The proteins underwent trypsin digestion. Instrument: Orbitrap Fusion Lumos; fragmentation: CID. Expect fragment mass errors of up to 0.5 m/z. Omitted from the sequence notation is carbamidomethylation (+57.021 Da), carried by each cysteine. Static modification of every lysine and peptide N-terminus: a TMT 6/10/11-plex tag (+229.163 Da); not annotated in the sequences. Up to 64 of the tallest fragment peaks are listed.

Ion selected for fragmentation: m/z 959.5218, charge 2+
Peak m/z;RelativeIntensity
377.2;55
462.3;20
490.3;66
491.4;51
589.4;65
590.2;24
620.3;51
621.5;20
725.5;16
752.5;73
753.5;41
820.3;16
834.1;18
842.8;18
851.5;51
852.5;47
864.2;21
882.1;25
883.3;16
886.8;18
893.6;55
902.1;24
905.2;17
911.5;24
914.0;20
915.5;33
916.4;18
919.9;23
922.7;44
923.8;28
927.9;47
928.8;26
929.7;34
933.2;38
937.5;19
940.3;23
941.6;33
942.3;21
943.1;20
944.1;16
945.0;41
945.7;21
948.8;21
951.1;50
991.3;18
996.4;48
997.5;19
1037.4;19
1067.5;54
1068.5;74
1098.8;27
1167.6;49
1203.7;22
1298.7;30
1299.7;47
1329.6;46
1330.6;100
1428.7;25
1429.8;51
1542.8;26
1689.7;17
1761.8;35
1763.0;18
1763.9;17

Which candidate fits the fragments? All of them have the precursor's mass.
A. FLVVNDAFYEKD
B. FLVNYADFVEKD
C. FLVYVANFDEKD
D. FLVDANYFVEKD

C: FLVYVANFDEKD.

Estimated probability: 99%
Peak assignments:
| m/z | ion |
|---|---|
| 491.4 | y2+ |
| 620.3 | y3+ |
| 996.4 | y6+ |
| 1067.5 | y7+ |
| 1329.6 | y9+ |
| 1428.7 | y10+ |
| 377.2 | b1+ |
| 490.3 | b2+ |
| 589.4 | b3+ |
| 752.5 | b4+ |
| 851.5 | b5+ |
| 922.7 | b6+ |
| 1298.7 | b9+ |
| 462.3 | a2+ |
| 590.2 | b3+ isotope |
| 621.5 | y3+ isotope |
| 753.5 | b4+ isotope |
| 923.8 | b6+ isotope |
| 997.5 | y6+ isotope |